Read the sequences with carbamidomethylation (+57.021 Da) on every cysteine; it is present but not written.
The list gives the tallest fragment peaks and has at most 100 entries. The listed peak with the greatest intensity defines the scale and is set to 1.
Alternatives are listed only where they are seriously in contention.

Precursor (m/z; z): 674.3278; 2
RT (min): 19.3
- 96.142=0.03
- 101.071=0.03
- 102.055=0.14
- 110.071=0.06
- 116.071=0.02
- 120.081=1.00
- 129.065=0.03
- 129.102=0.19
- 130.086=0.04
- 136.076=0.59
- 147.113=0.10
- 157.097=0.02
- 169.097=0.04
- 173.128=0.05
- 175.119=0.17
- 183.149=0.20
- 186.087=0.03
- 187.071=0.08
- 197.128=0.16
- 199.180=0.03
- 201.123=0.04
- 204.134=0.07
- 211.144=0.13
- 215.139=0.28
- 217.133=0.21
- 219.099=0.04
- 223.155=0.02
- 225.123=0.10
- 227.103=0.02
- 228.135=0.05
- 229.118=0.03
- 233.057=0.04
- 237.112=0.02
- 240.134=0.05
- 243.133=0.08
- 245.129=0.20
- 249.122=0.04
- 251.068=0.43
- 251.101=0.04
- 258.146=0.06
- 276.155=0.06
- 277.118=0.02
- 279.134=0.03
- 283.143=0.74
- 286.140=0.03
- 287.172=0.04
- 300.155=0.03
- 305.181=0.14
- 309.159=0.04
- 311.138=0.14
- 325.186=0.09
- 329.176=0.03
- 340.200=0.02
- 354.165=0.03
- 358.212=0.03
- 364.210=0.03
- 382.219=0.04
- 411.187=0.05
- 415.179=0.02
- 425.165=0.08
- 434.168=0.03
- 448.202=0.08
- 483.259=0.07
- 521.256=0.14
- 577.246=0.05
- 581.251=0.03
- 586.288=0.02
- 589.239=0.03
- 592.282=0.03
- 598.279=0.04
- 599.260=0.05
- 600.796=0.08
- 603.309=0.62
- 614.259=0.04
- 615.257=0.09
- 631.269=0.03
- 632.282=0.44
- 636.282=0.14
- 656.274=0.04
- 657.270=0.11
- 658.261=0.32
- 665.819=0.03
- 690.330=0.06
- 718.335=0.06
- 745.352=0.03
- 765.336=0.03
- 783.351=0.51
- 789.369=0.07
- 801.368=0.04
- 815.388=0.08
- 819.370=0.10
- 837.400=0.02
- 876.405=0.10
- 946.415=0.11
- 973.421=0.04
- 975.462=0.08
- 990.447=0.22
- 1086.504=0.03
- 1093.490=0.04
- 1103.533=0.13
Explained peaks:
- 175.119: y1 +R
- 603.309: y5
- 718.335: y6 +D
- 789.369: y7 +A
- 876.405: y8 +S
- 990.447: y9 +N
- 1103.533: y10 +L
- 600.796: y11++ +P
- 245.129: b2 +FP
- 358.212: b3 +L
- 745.352: b7
- 586.288: y5-NH3
- 973.421: y9-NH3
- 1086.504: y10-NH3
- 592.282: y11-NH3++
- 340.200: b3-H2O
- 217.133: a2
- 665.819: parent-NH3++
- 300.155: int. PTT
- 325.186: int. PLN
- 415.179: int. DPTT
- 483.259: int. PLNSA
- 598.279: int. PLNSAD
- 102.055: imm E
- 120.081: imm F
Rank 1: FPLNSADPTTER
Reliability: fairly high
Competing matches: none close
Monoisotopic mass: 1346.6466 Da | Precursor error: -4.1 ppm | Share of listed intensity explained: 32% | Cleavages seen: 8 of 11 | Residues the ladder does not order: P8-E11

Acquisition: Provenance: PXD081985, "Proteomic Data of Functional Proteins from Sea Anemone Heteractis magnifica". Sample details: organism: Heteractis magnifica; material: tentacle tissue. Digestion of the proteins employed trypsin. The peptide ions were fragmented by HCD; the mass spectrometer was Q Exactive.